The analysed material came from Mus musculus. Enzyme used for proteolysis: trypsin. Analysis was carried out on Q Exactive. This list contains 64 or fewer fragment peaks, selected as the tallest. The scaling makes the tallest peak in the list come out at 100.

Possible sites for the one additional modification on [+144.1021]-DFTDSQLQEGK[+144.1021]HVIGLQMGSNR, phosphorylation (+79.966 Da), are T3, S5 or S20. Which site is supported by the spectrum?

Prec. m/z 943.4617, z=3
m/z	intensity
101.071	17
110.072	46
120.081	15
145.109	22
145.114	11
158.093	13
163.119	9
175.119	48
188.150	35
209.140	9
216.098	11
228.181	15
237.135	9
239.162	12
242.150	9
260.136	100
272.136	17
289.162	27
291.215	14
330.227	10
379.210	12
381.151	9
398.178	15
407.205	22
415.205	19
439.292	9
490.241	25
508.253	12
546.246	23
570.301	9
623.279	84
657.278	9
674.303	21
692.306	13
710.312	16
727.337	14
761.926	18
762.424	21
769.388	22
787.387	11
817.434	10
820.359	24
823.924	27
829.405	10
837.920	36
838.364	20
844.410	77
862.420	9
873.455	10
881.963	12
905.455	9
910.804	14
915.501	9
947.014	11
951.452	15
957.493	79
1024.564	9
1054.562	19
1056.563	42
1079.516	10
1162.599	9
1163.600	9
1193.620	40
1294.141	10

S20, not S5, is consistent with b11++ at 769.388, b12++ at 837.920 and b6+ at 838.364. The fragment evidence, b4+ at 623.279, b11++ at 769.388 and b12++ at 837.920, agrees with S20 but not with T3. The site is S20, that is, [+144.1021]-DFTDSQLQEGK[+144.1021]HVIGLQMGS[+79.9663]NR.

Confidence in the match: firm, 99%
Ion assignments: 101.071 imm(Q), 110.072 imm(H), 120.081 imm(F), 145.109 whole tag, 158.093 y1-NH3+, 175.119 y1+, 209.140 internal-HV-CO, 216.098 internal-SQ, 237.135 internal-HV, 242.150 internal-QL, 260.136 b1+, 272.136 y2-NH3+, 289.162 y2+, 330.227 internal-GK[+144.1021], 379.210 a2+, 407.205 b2+, 415.205 y4-H3PO4+, 490.241 b3-H2O+, 508.253 b3+, 546.246 y5-H3PO4+, 623.279 b4+, 674.303 y6-H3PO4+, 692.306 b5-H2O+, 710.312 b5+, 761.926 y13-H3PO4++, 762.424 y13-H3PO4++ iso1, 769.388 b11++, 787.387 y7-H3PO4+, 820.359 b6-H2O+, 829.405 b12-NH3++, 837.920 b12++, 838.364 b6+, 844.410 y8-H3PO4+, 910.804 parent-H3PO4+++, 947.014 y16-H3PO4++, 951.452 b7+, 957.493 y9-H3PO4+, 1054.562 y18-H3PO4++, 1056.563 y10-H3PO4+, 1079.516 b8+, 1162.599 y20-H3PO4++, 1193.620 y11-H3PO4+